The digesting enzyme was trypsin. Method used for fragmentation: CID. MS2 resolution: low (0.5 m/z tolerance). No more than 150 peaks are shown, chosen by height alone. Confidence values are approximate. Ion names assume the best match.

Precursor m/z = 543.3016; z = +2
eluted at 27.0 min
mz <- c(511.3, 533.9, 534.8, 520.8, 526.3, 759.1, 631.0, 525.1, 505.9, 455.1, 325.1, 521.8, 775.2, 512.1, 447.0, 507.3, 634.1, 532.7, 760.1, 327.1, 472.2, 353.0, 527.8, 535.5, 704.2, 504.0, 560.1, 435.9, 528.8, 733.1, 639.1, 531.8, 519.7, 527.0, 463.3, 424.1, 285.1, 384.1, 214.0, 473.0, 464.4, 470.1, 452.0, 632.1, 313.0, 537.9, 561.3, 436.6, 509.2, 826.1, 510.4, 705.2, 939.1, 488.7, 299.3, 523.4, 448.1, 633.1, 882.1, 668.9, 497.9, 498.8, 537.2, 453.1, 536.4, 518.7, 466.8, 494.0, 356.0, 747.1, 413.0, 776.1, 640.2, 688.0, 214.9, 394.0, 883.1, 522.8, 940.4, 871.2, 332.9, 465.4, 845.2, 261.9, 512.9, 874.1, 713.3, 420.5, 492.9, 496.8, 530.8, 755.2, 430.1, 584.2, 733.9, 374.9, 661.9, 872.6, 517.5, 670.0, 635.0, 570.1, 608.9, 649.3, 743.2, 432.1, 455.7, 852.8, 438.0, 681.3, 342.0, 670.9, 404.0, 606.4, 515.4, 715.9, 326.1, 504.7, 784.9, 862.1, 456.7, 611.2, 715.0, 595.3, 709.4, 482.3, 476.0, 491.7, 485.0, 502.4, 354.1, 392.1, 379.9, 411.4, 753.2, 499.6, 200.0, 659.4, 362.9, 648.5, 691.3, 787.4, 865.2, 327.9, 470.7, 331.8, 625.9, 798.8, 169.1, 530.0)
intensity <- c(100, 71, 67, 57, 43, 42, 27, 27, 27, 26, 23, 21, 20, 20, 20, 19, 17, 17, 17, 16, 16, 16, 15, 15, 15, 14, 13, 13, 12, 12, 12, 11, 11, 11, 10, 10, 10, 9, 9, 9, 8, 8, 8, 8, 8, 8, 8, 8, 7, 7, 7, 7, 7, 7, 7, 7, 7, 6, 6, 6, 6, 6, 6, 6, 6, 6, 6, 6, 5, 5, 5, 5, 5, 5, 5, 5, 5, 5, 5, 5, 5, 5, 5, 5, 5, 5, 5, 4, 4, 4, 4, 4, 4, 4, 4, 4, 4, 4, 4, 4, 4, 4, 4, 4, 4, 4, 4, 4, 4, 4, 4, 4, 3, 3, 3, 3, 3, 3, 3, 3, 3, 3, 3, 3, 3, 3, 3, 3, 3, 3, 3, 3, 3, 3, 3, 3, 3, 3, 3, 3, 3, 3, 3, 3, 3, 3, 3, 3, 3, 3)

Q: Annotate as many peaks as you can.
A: y4 447.0, y5 560.1, y6 631.0, y7 759.1, y9(2+) 472.2, b3 214.0, b4 327.1, b5 455.1, b6 526.3, b7 639.1, b8 753.2, precursor-H2O(2+) 533.9, y4 iso1 448.1, y6 iso1 632.1, b7 iso1 640.2, y7 iso1 760.1

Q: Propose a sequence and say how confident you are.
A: {"AAAIQAINEGK": 0.99}

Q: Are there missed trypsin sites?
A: Zero missed sites.